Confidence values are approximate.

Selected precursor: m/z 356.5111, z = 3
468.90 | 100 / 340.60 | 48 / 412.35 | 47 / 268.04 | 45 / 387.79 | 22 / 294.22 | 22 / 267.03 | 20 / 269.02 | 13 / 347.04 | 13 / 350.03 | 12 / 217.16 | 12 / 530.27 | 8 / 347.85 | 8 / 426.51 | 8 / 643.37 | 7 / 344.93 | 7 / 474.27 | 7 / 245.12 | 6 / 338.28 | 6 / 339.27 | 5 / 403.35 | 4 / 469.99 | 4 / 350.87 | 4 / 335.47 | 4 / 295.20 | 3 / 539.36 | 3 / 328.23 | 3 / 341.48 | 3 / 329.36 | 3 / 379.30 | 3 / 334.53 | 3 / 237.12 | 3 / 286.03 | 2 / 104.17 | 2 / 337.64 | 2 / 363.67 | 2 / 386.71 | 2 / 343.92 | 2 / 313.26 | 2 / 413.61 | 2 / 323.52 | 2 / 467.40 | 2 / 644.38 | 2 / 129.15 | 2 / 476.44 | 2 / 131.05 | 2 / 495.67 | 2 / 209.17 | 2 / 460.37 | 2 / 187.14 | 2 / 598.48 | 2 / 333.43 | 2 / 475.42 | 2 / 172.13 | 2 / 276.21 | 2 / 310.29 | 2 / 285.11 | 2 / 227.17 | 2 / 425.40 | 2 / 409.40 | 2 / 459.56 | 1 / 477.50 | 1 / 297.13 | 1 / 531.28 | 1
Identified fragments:
217.16: a2
245.12: b2
294.22: y2
387.79: b6(2+)
412.35: y6(2+)
468.90: y7(2+)
530.27: b4
531.28: b4 isotope
Match: MLEREDFK
Probability correct: 99%
Elemental formula: C46H74N12O15S | Calculated mass: 1066.5117 Da | Error: -0.2 ppm | Explained intensity: 43% | Bonds covered: 4 of 7 | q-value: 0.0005 | Protein match: Tyrosine--tRNA ligase (tyrS, Q18C40) | Location: 150-157 | Taxon: Clostridioides difficile | Measured neutral mass: 1066.511 Da

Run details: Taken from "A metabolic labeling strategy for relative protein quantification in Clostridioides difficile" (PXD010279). The sample under study is from Clostridioides difficile 630. Experimental condition: strain: 630Δerm; material: cells; extract: cytosolic protein fraction; medium: brain heart infusion (BHI) complex medium; time: late exponential phase; internal standard: 15N-labelled cells grown on 15N-CDCM. The sample was digested using trypsin. Mass spectrometer LTQ Orbitrap Velos, fragmentation CID. MS2 resolution: low (0.5 m/z tolerance).